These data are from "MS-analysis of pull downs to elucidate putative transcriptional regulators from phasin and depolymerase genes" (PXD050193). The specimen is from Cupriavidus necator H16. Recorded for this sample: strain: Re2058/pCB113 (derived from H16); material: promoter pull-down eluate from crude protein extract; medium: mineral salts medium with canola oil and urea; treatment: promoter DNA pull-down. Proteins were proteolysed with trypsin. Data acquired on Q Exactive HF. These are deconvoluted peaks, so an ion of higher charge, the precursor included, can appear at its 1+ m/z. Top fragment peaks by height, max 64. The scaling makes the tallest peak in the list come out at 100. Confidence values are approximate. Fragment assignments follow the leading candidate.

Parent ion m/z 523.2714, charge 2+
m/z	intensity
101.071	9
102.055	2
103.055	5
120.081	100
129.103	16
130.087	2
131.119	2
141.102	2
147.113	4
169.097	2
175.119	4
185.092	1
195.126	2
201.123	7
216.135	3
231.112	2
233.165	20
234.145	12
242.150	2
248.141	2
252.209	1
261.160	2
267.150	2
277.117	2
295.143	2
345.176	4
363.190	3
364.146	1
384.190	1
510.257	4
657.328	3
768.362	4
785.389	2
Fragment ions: 101.071 [immonium Q]; 102.055 [immonium E]; 120.081 [immonium F]; 129.103 [y1-H2O]; 130.087 [y1-NH3]; 147.113 [y1]; 216.135 [y2-H2O]; 233.165 [a2]; 234.145 [y2]; 242.150 [LQ internal]; 261.160 [b2]; 267.150 [FF-CO internal]; 277.117 [FE internal]; 295.143 [FF internal]; 345.176 [y3-H2O]; 363.190 [y3]; 384.190 [y6-H2O++]; 510.257 [y4]; 657.328 [y5]; 768.362 [y6-NH3]; 785.389 [y6]
Proposed sequence: FLQFFESK (99%)
Modifications: none | Elemental formula: C52H72N10O13 | Monoisotopic mass: 1044.5280 Da | Share of listed intensity explained: 87% | From protein: Alanine--tRNA ligase (alaS, Q0K823) | Location: 10-17 | Neutral mass: 1044.528 Da | Order not shown by the fragments: F1-L2